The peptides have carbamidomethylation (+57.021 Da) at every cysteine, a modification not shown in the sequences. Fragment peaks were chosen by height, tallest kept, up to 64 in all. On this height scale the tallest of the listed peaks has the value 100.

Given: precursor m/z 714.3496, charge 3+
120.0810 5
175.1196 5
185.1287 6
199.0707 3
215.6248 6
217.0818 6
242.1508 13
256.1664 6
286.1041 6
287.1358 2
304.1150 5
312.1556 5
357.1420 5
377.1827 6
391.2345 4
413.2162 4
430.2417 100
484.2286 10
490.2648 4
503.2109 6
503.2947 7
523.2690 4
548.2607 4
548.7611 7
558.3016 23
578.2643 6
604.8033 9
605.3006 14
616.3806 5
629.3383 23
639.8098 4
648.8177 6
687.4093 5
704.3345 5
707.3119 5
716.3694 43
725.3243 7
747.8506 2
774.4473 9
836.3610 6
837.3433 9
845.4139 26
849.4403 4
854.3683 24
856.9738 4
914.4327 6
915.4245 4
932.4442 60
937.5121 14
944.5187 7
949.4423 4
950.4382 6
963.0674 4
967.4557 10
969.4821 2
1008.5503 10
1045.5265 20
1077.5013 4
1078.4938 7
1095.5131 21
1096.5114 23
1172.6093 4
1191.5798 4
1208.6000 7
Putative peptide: FTQNSFELQISESAQPGTR via the M+1 peak [probable, 90%]
PTMs: none; Elemental formula: C92H142N26O33; Monoisotopic mass: 2139.0233 Da; Intensity explained: 75%; Observed mass: 2140.027 Da (M+1 peak); Residues the ladder does not order: F1-Q3, N4-S5, P16-T18
Ion assignments:
mz,ion
430.2417,y4
932.4442,y9
716.3694,y7
845.4139,y8
854.3683,b7
1096.5114,b9 13C
629.3383,y6
558.3016,y5
1095.5131,b9
1045.5265,y10
242.1508,internal-LQ
967.4557,b8
837.3433,b7-17
1078.4938,b9-17
725.3243,b6
1208.6000,b10
217.0818,internal-SE
286.1041,internal-SES-18
836.3610,b7-18
377.1827,b3
578.2643,b5
950.4382,b8-18 13C
215.6248,y4^2+
914.4327,y9-18
707.3119,b6-18
175.1196,y1
120.0810,F immonium
304.1150,internal-SES
949.4423,b8-18
1077.5013,b9-18
523.2690,y10^2+
413.2162,y4-17
915.4245,y9-17
1191.5798,b10-17
199.0707,internal-SE-18
287.1358,internal-SAQ

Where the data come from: Species: Homo sapiens. Protease used: trypsin. Precursor fragmentation: HCD.